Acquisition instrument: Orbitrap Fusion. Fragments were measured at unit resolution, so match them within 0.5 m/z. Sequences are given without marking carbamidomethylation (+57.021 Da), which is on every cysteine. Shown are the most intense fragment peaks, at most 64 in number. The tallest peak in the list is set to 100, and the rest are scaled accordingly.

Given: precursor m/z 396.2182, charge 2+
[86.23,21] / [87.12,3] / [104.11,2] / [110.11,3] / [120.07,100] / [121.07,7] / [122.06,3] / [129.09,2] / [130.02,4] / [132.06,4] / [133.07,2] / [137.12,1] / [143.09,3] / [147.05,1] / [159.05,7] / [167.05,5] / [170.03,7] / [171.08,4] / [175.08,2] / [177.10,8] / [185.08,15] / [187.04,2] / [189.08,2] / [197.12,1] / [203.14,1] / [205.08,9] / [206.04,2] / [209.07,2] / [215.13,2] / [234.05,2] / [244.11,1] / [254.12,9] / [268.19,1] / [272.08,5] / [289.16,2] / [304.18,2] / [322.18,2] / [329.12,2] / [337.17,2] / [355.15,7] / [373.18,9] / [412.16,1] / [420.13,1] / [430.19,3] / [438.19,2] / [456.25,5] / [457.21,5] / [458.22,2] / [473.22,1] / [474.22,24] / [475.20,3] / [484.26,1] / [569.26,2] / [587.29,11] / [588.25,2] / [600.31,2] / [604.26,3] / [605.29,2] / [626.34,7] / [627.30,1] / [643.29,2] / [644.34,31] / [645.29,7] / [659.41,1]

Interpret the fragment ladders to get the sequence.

Precursor record: m/z 396.2182 | charge 2+ | neutral mass 790.422 Da.

From the C-terminus, the y series, with water plus one proton (19.018) as its origin:
y(n) 185.08: +166.06 = an unread stretch
y(n) 272.08: +87.00 = S
y(n) 373.18: +101.10 = T
y(n) 474.22: +101.04 = T
y(n) 587.29: +113.07 = L/I
y(n) 644.34: +57.05 = G
Spacing between the final y ion and MH+: 147.09 = F

Sequence with mass gaps: FGLTTS<166.06>. I and L are not distinguished.

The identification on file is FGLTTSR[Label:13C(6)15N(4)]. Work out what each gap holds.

166.06: R[Label:13C(6)15N(4)], 166.109 by calculation
Total: 790.421 Da calculated, 790.422 Da from the precursor.

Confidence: 99%
Peak labels: y1 (185.08), y2 (272.08), y3 (373.18), y4 (474.22), y5 (587.29), y6 (644.34), b2 (205.08), y1-H2O (167.05), y2-H2O (254.12), y3-H2O (355.15), y4-H2O (456.25), y5-H2O (569.26), y6-H2O (626.34), b2-H2O (187.04), a2 (177.10), imm L/I (86.23), y4 isotope (475.20), y5 isotope (588.25), y6 isotope (645.29)